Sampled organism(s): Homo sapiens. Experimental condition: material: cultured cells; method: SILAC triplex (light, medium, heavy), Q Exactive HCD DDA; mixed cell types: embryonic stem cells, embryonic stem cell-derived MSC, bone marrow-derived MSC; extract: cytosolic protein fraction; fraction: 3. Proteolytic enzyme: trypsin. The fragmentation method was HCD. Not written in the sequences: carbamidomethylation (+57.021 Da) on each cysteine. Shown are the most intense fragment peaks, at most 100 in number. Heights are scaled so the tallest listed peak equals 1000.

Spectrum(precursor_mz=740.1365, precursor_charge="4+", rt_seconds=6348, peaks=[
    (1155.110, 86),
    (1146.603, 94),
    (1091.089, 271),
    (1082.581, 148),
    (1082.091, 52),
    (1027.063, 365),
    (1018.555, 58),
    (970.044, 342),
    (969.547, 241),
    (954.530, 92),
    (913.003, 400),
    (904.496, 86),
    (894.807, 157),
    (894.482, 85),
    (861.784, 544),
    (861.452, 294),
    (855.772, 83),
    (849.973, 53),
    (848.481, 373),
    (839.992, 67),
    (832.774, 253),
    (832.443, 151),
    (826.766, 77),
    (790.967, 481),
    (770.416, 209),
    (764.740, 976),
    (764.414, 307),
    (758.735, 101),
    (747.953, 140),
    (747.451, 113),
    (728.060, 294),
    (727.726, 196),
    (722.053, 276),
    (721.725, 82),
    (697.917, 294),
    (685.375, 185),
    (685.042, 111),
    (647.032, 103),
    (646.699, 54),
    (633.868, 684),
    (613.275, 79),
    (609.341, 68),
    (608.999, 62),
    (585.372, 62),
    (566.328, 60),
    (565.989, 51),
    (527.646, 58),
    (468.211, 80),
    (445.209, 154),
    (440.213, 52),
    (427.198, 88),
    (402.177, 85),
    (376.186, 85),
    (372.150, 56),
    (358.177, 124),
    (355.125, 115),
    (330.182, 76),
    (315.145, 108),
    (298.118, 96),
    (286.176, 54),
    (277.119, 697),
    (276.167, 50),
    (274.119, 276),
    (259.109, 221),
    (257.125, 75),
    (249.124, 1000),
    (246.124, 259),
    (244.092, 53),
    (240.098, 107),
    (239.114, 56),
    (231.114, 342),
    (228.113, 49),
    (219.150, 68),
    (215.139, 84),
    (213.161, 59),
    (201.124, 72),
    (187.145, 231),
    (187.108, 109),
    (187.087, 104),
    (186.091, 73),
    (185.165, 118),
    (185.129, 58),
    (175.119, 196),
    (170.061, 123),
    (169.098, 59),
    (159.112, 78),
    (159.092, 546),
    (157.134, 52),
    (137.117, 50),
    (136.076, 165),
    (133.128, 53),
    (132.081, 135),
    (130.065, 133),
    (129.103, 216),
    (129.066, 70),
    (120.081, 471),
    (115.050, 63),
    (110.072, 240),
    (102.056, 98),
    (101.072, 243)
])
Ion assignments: [(101.072, "immonium Q"), (102.056, "a1"), (120.081, "immonium F"), (159.092, "immonium W"), (159.112, "int VS-CO"), (169.098, "int VS-H2O"), (175.119, "y1"), (185.165, "int VI-CO"), (187.108, "int VS"), (201.124, "int TV"), (213.161, "int VI"), (244.092, "int QD"), (246.124, "int SW-CO"), (249.124, "a2"), (257.125, "int QQ"), (259.109, "b2-H2O"), (274.119, "int SW"), (277.119, "b2"), (315.145, "int WQ"), (358.177, "b3-H2O"), (372.150, "int QQD"), (376.186, "b3"), (402.177, "int SWQ"), (445.209, "b4-H2O"), (527.646, "y14+++"), (565.989, "y15+++"), (566.328, "y15+++ M+1"), (585.372, "y5"), (608.999, "y16+++"), (633.868, "y11++"), (646.699, "y17+++"), (647.032, "y17+++ M+1"), (685.042, "y18+++"), (685.375, "y18+++ M+1"), (697.917, "y12++"), (727.726, "y19+++"), (728.060, "y19+++ M+1"), (747.451, "y13++"), (747.953, "y13++ M+1"), (770.416, "y20+++"), (790.967, "y14++"), (832.443, "y21+++"), (832.774, "y21+++ M+1"), (848.481, "y15++"), (861.452, "y22+++"), (861.784, "y22+++ M+1"), (894.482, "y23+++"), (904.496, "y16-NH3++"), (913.003, "y16++"), (969.547, "y17++"), (970.044, "y17++ M+1"), (1018.555, "y18-NH3++"), (1027.063, "y18++"), (1082.091, "y19-H2O++"), (1082.581, "y19-NH3++"), (1091.089, "y19++"), (1146.603, "y20-NH3++"), (1155.110, "y20++")]
Top hit: EFVSWQQDLEDSVKPTQQARPTVIR (99%)
Calculated monoisotopic mass: 2956.5043 Da | Explained intensity: 69% | Bond coverage: 15 of 24 | Organism: Homo sapiens | Measured neutral mass: 2956.517 Da